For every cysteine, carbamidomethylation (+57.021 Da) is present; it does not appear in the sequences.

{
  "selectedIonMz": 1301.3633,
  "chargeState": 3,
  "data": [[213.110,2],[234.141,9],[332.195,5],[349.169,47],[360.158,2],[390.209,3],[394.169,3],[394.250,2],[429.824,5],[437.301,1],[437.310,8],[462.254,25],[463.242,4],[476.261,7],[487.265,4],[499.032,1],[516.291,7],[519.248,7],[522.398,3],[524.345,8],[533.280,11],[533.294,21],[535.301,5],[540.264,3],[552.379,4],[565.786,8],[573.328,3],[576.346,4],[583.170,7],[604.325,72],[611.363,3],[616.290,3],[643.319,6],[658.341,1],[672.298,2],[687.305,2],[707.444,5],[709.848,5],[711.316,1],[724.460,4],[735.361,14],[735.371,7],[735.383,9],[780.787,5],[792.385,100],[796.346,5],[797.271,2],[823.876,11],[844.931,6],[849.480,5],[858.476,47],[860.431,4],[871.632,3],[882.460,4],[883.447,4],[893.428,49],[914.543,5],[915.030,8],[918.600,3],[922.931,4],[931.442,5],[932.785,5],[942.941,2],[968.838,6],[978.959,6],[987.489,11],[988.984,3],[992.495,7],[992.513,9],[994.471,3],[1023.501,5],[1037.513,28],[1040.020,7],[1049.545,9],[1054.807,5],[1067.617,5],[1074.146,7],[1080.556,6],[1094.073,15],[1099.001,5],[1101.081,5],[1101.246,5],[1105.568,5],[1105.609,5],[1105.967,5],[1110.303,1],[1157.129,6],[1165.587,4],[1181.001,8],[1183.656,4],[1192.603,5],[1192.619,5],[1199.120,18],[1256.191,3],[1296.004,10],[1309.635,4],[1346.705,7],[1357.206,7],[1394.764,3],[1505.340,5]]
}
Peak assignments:
  234.141 y2 +SK
  349.169 y3 +D
  462.254 y4 +L
  533.294 y5 +A
  604.325 y6 +A
  735.371 y7 +M
  792.385 y8 +G
  893.428 y9 +T
  992.513 y10 +V
  1105.609 y11 +L
  1192.619 y12 +S
  858.476 y17^2
  915.030 y18^2 +L
  931.442 b15^2
  1037.513 b17^2 +LV
  1094.073 b18^2 +L
  1199.120 b20^2 +PL
  1505.340 b26^2
  849.480 y17-18^2
  922.931 b15-17^2
  978.959 b16-18^2
  1346.705 b23-18^2
  437.310 internal LPLI
  524.345 internal PLIIS
Proposed sequence: YFSFPGELLMRMLQ[+0.9840]M[+15.9949]LVLPLIISSLVTGMAALDSK
ID confidence: very low, 35%
Runners-up: YFSFPGELLM[+15.9949]RMLQ[+0.9840]MLVLPLIISSLVTGMAALDSK (very low, 20%); YFSFPGELLMRM[+15.9949]LQ[+0.9840]MLVLPLIISSLVTGMAALDSK (very low, 15%)
The fragments leave the site open.

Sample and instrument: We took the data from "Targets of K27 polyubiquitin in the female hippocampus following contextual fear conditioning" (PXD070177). The biological material was derived from Rattus norvegicus. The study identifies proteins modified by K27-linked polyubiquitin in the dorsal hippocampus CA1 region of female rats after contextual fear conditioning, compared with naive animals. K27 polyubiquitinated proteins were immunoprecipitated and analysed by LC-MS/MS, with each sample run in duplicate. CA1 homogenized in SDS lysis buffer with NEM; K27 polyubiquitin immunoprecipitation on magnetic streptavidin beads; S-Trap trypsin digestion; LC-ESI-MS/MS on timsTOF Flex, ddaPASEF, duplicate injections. Enzymatic digestion was performed using trypsin. Acquired on Bruker Daltonics timsTOF series.